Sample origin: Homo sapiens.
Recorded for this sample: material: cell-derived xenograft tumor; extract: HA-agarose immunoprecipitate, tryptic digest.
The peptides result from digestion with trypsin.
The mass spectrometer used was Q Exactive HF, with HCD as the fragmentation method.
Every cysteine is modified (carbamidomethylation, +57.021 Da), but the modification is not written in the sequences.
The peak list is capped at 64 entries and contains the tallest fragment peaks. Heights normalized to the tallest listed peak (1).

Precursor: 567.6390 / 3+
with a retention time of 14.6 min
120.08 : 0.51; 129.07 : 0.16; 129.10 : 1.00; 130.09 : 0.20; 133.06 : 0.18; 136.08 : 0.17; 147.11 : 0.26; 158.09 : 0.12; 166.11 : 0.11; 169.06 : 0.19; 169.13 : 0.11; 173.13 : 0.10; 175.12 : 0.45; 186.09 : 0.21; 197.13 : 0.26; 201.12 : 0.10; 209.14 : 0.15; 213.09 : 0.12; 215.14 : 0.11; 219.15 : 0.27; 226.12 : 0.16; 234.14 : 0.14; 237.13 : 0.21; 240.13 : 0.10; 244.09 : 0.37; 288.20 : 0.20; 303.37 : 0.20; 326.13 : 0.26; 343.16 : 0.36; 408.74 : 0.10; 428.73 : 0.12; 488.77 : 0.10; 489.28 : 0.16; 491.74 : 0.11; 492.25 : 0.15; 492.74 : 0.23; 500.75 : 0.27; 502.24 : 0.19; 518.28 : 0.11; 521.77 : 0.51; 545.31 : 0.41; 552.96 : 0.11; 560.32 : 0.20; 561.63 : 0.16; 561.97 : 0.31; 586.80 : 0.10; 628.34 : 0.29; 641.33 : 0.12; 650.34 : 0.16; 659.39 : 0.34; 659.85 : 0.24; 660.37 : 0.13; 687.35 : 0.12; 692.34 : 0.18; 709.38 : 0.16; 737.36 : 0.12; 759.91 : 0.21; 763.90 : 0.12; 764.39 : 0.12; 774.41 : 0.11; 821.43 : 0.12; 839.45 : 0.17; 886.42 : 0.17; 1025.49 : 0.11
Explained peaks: y1 (175.12), y4 (489.28), y5 (560.32), y6 (659.39), y7 (774.41), b7^2 (428.73), b9^2 (521.77), b12^2 (650.34), b14^2 (763.90), y1-NH3 (158.09), b9-NH3 (1025.49), b12-H2O^2 (641.33), p-H2O^3 (561.63), p-NH3^3 (561.97)
What it could be:
  KLRET[+27.9949]AEADVASLNR, 60%
  other, 40%
Neutral mass: 1699.895 Da